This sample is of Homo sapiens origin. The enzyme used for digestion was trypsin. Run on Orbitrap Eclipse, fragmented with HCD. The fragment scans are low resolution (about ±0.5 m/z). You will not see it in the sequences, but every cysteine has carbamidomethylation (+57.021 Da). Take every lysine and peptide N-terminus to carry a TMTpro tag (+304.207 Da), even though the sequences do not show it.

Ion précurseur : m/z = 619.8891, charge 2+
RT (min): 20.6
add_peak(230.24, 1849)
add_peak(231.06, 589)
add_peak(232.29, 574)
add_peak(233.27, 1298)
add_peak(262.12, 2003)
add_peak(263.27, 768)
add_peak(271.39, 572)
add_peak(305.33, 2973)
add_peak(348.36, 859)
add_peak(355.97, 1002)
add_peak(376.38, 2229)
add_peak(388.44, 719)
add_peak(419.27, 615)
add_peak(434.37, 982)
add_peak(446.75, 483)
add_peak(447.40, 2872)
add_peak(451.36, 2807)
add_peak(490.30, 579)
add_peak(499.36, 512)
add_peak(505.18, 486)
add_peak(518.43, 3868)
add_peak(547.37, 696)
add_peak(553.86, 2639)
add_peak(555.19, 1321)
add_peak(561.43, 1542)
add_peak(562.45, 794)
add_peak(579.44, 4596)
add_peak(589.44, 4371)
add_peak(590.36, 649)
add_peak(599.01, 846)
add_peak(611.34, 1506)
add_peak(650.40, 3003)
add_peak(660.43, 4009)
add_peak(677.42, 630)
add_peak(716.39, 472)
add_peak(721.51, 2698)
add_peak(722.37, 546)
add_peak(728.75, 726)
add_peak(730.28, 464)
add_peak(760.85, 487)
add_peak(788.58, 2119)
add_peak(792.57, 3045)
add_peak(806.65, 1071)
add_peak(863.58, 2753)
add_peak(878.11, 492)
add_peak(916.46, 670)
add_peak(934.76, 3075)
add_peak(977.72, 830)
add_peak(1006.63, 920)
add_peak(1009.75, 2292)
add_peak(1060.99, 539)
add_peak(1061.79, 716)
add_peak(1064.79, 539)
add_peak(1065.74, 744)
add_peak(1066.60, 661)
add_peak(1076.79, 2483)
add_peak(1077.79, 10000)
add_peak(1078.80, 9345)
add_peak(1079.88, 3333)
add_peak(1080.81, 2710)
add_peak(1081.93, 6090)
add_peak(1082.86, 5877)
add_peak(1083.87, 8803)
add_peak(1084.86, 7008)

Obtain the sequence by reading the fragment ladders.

A precursor at m/z 619.8891 with charge 2+ means a neutral mass of 1237.764 Da.

With water plus a proton (19.018) as the starting point, the y ladder from the C-terminus reads:
y1 451.36: +432.34 = K(+304.21)
y2 579.44: +128.08 = Q
y3 650.40: +70.96 = A
y4 721.51: +71.11 = A
y5 792.57: +71.06 = A
y6 863.58: +71.01 = A
The whole peptide (MH+) lies 375.19 above the last y ion, matching A with the terminal +304.21

b ions in order from the N-terminus, measured from a proton (1.007):
b1 376.38: +375.37 = A with the terminal +304.21
b2 447.40: +71.02 = A
b3 518.43: +71.03 = A
b4 589.44: +71.01 = A
b5 660.43: +70.99 = A
b6 788.58: +128.15 = Q
The last b ion falls 432.18 short of MH+ minus water, which corresponds to K(+304.21)

AAAAAQK, calculated mass 1237.764 Da, is the peptide that was matched.

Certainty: very strong
Peak annotations: y1 = 451.36, y2 = 579.44, y3 = 650.40, y4 = 721.51, y5 = 792.57, y6 = 863.58, b1 = 376.38, b2 = 447.40, b3 = 518.43, b4 = 589.44, b5 = 660.43, b6 = 788.58, y1-NH3 = 434.37, a1 = 348.36, a2 = 419.27, a3 = 490.30, y2-H2O or a4 = 561.43, b4 isotope = 590.36, y4 isotope = 722.37